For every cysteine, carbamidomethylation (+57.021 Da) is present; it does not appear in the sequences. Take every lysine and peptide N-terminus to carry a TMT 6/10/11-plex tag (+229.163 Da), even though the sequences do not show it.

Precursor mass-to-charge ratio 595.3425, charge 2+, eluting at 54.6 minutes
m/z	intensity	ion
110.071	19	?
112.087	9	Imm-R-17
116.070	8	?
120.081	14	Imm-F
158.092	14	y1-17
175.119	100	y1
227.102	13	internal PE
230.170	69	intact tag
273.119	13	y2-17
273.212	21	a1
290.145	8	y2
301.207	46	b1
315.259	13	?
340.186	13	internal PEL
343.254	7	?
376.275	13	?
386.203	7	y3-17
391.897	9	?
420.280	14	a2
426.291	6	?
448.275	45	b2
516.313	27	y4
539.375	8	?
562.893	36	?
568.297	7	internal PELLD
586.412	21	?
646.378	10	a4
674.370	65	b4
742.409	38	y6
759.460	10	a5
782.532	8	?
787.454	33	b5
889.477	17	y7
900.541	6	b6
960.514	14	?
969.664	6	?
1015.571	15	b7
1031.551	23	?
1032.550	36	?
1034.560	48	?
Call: AFPELLDR, probability 99%
Theoretical neutral mass: 1188.6706 Da
Precursor mass error: -0.1 ppm
Bonds covered: 6 of 7
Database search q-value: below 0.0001
Protein match: Solute carrier family 22 member 12 (Slc22a12, Q8CFZ5)
Order taken from the database: P3-E4

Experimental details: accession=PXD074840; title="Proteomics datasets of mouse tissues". Organism: Mus musculus. Sample conditions: strain: C57BL/6N; sex: male and female mixed in TMT set. Enzyme: trypsin. Which instrument and fragmentation? Orbitrap Exploris 240 and HCD.